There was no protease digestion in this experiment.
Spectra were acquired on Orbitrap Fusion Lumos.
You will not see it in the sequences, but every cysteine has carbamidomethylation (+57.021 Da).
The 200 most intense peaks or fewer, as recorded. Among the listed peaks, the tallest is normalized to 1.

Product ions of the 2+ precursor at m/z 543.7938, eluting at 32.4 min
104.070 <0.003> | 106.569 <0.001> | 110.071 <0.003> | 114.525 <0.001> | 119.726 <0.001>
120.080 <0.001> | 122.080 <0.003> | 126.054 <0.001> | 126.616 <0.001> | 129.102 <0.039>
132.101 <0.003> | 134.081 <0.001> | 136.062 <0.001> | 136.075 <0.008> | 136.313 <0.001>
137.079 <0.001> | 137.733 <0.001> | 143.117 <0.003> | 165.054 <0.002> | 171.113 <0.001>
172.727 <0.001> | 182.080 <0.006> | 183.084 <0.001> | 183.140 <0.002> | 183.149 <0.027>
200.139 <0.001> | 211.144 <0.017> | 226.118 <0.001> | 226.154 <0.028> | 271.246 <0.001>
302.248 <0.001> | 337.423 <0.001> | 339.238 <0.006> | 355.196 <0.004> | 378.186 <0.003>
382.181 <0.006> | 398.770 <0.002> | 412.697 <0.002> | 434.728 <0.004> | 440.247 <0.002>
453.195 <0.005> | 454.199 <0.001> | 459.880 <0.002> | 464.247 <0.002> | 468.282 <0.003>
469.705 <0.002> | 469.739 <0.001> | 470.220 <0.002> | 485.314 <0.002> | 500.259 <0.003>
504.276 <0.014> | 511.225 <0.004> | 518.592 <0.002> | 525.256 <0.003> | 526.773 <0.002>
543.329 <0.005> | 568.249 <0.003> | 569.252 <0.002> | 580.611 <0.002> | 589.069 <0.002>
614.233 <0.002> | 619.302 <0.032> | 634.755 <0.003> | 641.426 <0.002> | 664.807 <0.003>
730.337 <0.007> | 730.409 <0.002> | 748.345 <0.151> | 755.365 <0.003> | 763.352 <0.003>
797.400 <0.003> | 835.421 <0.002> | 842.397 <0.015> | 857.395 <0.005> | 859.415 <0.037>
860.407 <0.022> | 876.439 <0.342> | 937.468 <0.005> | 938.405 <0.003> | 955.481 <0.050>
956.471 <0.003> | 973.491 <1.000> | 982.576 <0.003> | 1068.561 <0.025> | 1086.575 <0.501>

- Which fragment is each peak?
  y1 +L 132.101, y4 +RES 504.276, y5 +D 619.302, y6 +E 748.345, y7 +K 876.439, y8 +P 973.491, b2 +LP 211.144, b3 +K 339.238, b4 +E 468.282, b7^2 +DRE 434.728, b8 +S 955.481, y6-H2O 730.337, y7-NH3 859.415, y8-NH3 956.471, b8-H2O 937.468, a2 183.149, precursor 1086.575, int(PK) 226.154, int(PKE) 355.196, int(PKED) 470.220, int(PKEDRE) 755.365

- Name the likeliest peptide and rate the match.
  LPKEDRESL [99%]

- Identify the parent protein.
  Lysophosphatidic acid phosphatase type 6 (ACP6, Q9NPH0, Homo sapiens), residues 289 to 297.

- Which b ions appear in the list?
  b2, b3, b4, b7 and b8.